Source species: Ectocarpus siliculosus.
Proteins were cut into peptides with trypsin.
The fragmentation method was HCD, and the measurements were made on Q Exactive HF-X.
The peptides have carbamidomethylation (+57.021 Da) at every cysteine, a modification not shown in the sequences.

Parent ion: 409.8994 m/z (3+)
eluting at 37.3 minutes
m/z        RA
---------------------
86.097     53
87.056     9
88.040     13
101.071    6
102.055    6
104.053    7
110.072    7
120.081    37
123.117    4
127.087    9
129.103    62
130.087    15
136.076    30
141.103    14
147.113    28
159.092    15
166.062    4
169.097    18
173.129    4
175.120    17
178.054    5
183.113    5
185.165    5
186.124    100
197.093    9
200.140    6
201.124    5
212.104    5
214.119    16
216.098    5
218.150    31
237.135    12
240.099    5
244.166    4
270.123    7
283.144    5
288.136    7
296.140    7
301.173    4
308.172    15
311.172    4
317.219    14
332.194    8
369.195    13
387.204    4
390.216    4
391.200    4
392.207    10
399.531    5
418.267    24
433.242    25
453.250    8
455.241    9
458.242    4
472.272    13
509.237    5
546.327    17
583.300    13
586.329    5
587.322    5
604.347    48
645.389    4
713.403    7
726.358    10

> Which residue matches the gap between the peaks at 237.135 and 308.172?
The gap is 71.037, which matches alanine (A), residue mass 71.037.

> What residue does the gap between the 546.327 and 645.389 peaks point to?
Observed 99.062, residue mass 99.068, matched to valine (V).

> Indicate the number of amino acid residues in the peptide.
11 residues long.

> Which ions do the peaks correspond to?
147.113 = y1 +K | 218.150 = y2 +A | 332.194 = y3 +N | 433.242 = y4 +T | 546.327 = y5 +I | 645.389 = y6 +V | 237.135 = b2 +VH | 308.172 = b3 +A | 455.241 = b4 +F | 583.300 = b5 +Q | 129.103 = y1-18 | 130.087 = y1-17 | 200.140 = y2-18 | 201.124 = y2-17 | 86.097 = immonium L/I | 87.056 = immonium N | 101.071 = immonium Q | 110.072 = immonium H | 120.081 = immonium F

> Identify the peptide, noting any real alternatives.
VHAFQVITNAK
Estimated probability: 99%

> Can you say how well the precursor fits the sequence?
That is an error of -0.6 ppm, since the calculated m/z is 409.8997.